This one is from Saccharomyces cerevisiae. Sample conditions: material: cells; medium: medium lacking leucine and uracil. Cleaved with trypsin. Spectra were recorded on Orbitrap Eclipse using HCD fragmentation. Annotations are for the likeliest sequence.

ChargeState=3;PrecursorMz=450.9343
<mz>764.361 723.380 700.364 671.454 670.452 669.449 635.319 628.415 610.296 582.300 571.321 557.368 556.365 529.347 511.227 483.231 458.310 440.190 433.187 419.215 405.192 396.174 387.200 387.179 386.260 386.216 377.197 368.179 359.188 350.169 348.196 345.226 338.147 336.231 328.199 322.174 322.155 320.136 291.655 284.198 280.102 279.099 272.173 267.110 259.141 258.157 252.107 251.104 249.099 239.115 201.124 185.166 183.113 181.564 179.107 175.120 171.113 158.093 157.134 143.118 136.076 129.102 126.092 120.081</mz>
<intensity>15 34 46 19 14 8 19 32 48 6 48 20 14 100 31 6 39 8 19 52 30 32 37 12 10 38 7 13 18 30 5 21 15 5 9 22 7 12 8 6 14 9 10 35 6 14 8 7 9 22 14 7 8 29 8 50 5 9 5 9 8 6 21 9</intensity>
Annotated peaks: 175.120 [y1 +R]; 345.226 [y2 +K[+42.0106]]; 458.310 [y3 +L]; 529.347 [y4 +A]; 628.415 [y5 +V]; 440.190 [b4]; 511.227 [b5 +A]; 610.296 [b6 +V]; 723.380 [b7 +L]; 158.093 [y1-NH3]; 328.199 [y2-NH3]; 483.231 [a5]; 582.300 [a6]; 284.198 [internal-AVL]; 126.092 [imm(K(ac)-NH3)]; 143.118 [imm(K(ac))]
Best hit: SNTHAVLVALK[+42.0106]R
Certainty: 99%
Formula: C59H103N19O17
Precursor error: +2.3 ppm
Matched intensity: 35%
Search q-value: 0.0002
Residues the ladder does not order: S1-H4